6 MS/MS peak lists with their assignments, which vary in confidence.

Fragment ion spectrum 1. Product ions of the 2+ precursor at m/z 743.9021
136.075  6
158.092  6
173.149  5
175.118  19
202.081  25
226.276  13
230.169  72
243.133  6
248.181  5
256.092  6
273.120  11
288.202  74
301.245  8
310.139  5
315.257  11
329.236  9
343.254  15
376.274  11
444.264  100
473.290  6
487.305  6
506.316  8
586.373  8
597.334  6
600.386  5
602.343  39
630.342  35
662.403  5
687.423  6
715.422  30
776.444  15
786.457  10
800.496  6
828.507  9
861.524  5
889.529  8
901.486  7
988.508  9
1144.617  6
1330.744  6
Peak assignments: none made
First choice: unassigned
Neutral mass: 1485.790 Da

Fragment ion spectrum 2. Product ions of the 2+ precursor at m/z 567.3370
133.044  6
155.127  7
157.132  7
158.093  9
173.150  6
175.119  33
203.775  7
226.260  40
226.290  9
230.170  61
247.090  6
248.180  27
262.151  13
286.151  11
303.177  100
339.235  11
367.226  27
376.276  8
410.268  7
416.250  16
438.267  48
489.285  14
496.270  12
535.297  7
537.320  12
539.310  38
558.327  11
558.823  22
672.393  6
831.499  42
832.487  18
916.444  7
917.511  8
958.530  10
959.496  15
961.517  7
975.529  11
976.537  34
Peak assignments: none made
First choice: no reliable match
Neutral mass: 1132.659 Da

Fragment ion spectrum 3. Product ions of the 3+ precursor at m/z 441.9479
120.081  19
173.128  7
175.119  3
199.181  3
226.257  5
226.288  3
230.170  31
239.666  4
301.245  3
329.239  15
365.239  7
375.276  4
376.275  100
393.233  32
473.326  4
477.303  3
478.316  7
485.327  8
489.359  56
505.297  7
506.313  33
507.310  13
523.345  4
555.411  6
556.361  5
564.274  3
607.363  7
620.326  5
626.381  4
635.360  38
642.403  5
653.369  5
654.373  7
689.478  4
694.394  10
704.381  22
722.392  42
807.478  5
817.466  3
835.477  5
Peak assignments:
- 376.275: y1 +K(+229.16)
- 489.359: y2 +L
- 689.478: y4 +SL
- 393.233: b1 +(+229.16)-Y
- 635.360: b3 +EI
- 722.392: b4 +S
- 835.477: b5 +L
- 704.381: b4-H2O
- 817.466: b5-H2O
- 365.239: a1
- 607.363: a3
- 694.394: a4
- 807.478: a5
- 230.170: intact tag
First choice: (+229.16)-YEISLLK(+229.16) - 80%
Neutral mass: 1322.822 Da

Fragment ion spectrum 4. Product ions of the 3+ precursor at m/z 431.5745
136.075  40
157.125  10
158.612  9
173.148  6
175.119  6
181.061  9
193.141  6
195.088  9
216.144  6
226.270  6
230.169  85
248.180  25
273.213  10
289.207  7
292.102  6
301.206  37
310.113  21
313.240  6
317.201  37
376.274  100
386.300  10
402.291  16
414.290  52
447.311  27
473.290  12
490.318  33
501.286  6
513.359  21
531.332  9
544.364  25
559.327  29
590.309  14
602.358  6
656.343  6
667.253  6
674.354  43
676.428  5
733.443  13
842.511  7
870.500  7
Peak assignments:
- 376.274: y1 +K(+229.16)
- 490.318: y2 +N
- 317.201: b1 +(+229.16)-S
- 559.327: b3 +LE
- 674.354: b4 +D
- 473.290: y2-NH3
- 656.343: b4-H2O
- 289.207: a1
- 402.291: a2
- 531.332: a3
- 230.169: intact tag
First choice: (+229.16)-SLEDENK(+229.16) - 85%
Share of listed intensity explained: 48%; Organism: Homo sapiens; Neutral mass: 1291.702 Da; Stretches of unproven order: L2-E3

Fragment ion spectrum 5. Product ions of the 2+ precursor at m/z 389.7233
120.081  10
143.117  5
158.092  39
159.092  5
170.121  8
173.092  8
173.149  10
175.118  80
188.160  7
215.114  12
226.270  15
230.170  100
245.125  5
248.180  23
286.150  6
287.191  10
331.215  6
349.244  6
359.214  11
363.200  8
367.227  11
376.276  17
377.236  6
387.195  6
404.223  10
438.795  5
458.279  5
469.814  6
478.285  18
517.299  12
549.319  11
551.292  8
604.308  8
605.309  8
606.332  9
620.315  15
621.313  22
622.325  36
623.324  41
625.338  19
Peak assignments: none made
First choice: unassigned
Neutral mass: 777.432 Da

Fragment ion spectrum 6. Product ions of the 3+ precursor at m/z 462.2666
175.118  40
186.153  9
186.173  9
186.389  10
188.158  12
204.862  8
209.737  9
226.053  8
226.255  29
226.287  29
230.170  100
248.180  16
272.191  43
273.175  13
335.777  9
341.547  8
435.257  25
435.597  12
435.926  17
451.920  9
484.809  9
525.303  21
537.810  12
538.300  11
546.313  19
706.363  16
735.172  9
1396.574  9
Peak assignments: none made
First choice: no reliable match
Neutral mass: 1383.778 Da

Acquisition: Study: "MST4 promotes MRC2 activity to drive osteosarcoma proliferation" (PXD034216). Source organism: Homo sapiens. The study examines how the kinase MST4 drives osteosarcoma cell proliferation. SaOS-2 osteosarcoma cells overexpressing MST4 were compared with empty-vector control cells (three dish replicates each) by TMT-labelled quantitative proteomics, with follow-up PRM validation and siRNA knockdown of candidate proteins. Proteolysis was carried out with trypsin. Acquisition details: instrument Orbitrap Fusion, fragmentation HCD.